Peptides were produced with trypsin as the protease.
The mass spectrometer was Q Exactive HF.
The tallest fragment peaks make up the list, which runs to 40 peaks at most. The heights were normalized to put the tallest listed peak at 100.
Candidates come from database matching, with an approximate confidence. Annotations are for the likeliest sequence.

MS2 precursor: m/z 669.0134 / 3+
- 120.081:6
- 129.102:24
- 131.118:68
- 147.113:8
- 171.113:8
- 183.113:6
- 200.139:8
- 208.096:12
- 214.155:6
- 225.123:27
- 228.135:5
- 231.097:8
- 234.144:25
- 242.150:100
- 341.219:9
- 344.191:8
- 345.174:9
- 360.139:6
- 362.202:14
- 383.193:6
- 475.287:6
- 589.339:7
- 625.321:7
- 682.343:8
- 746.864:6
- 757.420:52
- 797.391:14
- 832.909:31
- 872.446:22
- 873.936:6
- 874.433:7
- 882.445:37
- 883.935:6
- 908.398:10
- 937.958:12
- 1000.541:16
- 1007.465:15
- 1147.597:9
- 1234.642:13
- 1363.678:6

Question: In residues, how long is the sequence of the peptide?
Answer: Its length is 18 residues.

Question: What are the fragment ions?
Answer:
- 120.081: immonium F
- 129.102: y1-H2O
- 147.113: y1
- 171.113: internal-VA
- 200.139: internal-QV-CO
- 214.155: a2
- 225.123: b2-NH3
- 228.135: internal-QV
- 231.097: internal-TE
- 234.144: y2
- 242.150: b2
- 341.219: b3
- 344.191: y3-H2O
- 345.174: y3-NH3
- 360.139: internal-TEE
- 362.202: y3
- 475.287: y4
- 625.321: b6-NH3
- 682.343: y12++
- 746.864: y13++
- 757.420: y7
- 797.391: y14++
- 832.909: y15++
- 872.446: y8
- 873.936: y16-NH3++
- 874.433: y16-NH3++ iso1
- 882.445: y16++
- 937.958: y17-NH3++
- 1000.541: y9
- 1234.642: y11
- 1363.678: y12

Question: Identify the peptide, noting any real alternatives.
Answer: LQVATEESFKDPANIQSK
Certainty: 99%